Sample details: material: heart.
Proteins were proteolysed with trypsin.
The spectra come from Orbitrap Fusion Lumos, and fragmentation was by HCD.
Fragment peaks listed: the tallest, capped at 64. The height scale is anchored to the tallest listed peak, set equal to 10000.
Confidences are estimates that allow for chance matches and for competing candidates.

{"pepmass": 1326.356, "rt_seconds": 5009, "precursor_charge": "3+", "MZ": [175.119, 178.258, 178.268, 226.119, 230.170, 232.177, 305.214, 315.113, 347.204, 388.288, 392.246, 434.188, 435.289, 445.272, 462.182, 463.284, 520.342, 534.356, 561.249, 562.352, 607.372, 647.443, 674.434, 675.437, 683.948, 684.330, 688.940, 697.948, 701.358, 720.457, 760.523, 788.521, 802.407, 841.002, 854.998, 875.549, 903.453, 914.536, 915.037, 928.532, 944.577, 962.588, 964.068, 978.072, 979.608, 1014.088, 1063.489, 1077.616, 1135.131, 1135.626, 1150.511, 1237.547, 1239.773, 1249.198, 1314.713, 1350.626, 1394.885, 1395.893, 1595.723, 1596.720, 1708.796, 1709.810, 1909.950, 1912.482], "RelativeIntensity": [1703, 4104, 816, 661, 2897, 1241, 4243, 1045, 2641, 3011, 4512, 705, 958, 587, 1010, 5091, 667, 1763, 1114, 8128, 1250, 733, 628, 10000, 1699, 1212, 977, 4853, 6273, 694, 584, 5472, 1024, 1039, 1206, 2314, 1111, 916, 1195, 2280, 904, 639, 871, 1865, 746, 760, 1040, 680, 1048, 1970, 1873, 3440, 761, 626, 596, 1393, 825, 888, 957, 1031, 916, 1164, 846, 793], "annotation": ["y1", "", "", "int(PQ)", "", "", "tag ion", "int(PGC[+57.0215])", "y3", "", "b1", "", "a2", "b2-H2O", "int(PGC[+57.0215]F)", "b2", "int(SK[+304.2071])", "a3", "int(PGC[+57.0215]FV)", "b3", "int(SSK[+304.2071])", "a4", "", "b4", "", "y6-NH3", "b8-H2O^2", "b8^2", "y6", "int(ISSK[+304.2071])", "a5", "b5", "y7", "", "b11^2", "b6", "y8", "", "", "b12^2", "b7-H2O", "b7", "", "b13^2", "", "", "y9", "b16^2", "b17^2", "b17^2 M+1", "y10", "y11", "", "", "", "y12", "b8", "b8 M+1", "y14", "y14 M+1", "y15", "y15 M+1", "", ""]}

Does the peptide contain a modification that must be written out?
Yes, it has a TMTpro tag on the N-terminus, a TMTpro tag on K8, carbamidomethylation on C11 and carbamidomethylation on C24.

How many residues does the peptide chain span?
Length: 32 residues.

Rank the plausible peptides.
[+304.2071]-SAVLISSK[+304.2071]PGC[+57.0215]FVAGADINMLSSC[+57.0215]TTPQEATR (prob. 99%)

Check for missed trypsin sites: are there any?
Count: 0.